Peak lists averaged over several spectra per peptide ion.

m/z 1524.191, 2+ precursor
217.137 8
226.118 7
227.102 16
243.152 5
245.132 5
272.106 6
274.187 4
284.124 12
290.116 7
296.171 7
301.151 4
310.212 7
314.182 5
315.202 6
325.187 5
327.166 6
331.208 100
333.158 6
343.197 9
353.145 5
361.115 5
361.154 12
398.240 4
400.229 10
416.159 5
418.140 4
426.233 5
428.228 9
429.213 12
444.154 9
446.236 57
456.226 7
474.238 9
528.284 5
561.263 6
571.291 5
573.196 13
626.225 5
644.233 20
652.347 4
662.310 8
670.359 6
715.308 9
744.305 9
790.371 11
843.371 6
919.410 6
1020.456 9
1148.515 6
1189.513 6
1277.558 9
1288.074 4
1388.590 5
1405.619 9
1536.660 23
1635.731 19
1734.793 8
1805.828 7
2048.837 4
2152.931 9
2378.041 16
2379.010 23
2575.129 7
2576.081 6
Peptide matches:
- IMTGAPVPEGC[Carbamidomethyl]EAVVMQEQTEQTDN[Deamidated]GVR (near certain, 99%)
Elemental formula: C124H203N35O48S3; Calculated monoisotopic mass: 3046.3682 Da; Intensity explained: 79%; Residues whose order the peaks leave open: I1-M2, T3-A5, P8-E12, V27-R28
Identified fragments:
217.137  a2
226.118  int(GAP)
227.102  int(PE)
245.132  b2
272.106  int(MTG-H2O)
274.187  y2
284.124  int(PEG)
290.116  int(MTG)
314.182  y3-NH3
325.187  int(GAPV)
327.166  int(TGAP)
331.208  y3
361.115  int(C[Carbamidomethyl]EA)
361.154  int(MTGA)
418.140  int(GC[Carbamidomethyl]EA)
428.228  y4-H2O
429.213  y4-NH3
444.154  int(PEGC[Carbamidomethyl])
446.236  y4
456.226  b5-H2O
474.238  b5
561.263  y5
571.291  b6
573.196  int(PEGC[Carbamidomethyl]E)
644.233  int(PEGC[Carbamidomethyl]EA)
652.347  b7-H2O
662.310  y6
670.359  b7
790.371  y7
919.410  y8
1020.456  y9
1148.515  y10
1189.513  y21 2+
1277.558  y11
1388.590  y12-NH3
1405.619  y12
1536.660  y13
1635.731  y14
1734.793  y15
1805.828  y16
2378.041  y21
2379.010  y21 iso1

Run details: The specimen is from Escherichia coli. Fragmentation mode: HCD.